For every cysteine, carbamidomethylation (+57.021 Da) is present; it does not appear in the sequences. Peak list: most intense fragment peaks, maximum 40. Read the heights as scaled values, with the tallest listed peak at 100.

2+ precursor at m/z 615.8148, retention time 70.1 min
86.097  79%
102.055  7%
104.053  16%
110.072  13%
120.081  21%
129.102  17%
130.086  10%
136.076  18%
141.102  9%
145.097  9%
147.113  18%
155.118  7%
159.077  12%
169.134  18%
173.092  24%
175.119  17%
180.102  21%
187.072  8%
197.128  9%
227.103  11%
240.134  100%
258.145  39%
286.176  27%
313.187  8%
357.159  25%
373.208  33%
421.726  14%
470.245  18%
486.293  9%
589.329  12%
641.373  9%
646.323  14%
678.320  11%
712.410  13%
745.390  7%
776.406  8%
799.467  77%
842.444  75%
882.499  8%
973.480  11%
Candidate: ASVMPVCLPEK
Match confidence: 0.99
Alternatives: none found
PTMs: only the fixed ones
Intensity explained: 63%
Bonds covered: 8 of 10
Measured neutral mass: 1229.615 Da
Annotated peaks: y(1)+ at 147.113, y(3)+ at 373.208, y(4)+ at 486.293, y(5)+ at 646.323, y(6)+ at 745.390, y(7)+ at 842.444, y(7)++ at 421.726, y(8)+ at 973.480, b(2)+ at 159.077, b(3)+ at 258.145, y(1)-H2O+ at 129.102, y(1)-NH3+ at 130.086, b(3)-H2O+ at 240.134, internal PV-CO at 169.134, internal PV at 197.128, internal PE at 227.103, internal PVC at 357.159, internal PVCL at 470.245, L/I immonium at 86.097, E immonium at 102.055, M immonium at 104.053

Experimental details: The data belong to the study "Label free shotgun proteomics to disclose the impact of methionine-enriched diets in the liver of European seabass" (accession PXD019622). organism=Dicentrarchus labrax. Sample details: material: liver; time: 85 days of feeding. The proteins had been digested by trypsin. The measurements were made on Q Exactive.